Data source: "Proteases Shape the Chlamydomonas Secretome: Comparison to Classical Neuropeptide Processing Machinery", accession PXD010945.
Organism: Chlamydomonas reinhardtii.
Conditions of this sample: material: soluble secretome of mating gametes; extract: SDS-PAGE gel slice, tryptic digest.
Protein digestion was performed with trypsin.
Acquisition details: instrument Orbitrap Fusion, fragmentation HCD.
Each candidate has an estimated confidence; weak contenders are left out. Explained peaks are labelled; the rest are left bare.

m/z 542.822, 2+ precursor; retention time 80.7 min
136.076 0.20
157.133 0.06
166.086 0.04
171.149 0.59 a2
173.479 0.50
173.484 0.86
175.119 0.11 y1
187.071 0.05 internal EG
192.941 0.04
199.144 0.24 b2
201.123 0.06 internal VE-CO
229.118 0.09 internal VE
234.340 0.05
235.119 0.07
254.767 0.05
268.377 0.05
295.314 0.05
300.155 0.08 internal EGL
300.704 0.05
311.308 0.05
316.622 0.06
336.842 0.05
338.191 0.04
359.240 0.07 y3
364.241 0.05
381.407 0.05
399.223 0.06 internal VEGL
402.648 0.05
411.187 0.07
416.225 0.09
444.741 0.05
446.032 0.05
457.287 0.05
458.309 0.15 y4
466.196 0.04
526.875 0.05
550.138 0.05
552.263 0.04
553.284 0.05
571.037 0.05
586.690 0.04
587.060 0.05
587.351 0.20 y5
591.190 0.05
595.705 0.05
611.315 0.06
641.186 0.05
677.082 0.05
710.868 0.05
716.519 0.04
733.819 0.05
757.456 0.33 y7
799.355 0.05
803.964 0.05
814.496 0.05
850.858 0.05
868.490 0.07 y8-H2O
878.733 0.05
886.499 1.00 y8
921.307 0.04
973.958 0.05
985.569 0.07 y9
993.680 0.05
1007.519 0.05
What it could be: {"VVEGLEVLAR": "99%"}
Modifications: none
Formula: C48H85N13O15
Calculated monoisotopic mass: 1083.6288 Da
Intensity explained: 45%
Bond coverage: 7 of 9
Species: Chlamydomonas reinhardtii
Precursor neutral mass: 1083.629 Da